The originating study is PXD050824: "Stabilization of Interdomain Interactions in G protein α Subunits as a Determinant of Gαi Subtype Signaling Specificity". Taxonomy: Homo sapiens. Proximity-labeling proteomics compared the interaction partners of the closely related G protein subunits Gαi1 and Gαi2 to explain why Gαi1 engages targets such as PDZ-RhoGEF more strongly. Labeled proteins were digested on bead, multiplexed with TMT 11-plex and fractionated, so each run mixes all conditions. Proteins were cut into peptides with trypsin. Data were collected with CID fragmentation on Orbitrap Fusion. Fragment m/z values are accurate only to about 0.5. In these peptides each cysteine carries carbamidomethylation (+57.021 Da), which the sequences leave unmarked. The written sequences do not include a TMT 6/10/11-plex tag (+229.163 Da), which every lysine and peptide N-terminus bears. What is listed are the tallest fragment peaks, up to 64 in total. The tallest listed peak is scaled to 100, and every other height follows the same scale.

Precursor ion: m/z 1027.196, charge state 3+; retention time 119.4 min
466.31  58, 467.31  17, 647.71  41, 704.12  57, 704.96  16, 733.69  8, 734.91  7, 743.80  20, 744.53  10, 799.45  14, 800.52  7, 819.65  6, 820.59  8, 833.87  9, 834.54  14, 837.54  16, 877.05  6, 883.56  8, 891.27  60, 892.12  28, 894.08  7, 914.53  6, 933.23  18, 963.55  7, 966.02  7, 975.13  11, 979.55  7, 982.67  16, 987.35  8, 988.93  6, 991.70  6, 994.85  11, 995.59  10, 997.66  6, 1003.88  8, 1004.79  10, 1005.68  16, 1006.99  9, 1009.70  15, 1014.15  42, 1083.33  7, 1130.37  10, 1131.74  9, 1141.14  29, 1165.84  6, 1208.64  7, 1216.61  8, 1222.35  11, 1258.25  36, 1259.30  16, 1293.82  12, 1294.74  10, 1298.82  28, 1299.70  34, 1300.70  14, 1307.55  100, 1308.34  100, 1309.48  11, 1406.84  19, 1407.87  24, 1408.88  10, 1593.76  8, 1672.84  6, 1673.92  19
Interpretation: VKEEGYELPYN(deam)PATDDYAVPPPR
ID confidence: moderate
Fragment assignments:
* 466.31 = y4+
* 799.45 = y7+
* 914.53 = y8+
* 1673.92 = y15+
* 837.54 = y15++
* 894.08 = y16++
* 1293.82 = b7+
* 647.71 = b7++
* 1406.84 = b8+
* 704.12 = b8++
* 891.27 = b11++
* 1141.14 = b16++
* 1258.25 = b18++
* 1307.55 = b19++
* 1298.82 = y12+ or b19-H2O++
* 467.31 = y4+ M+1
* 800.52 = y7+ M+1
* 1294.74 = b7+ M+1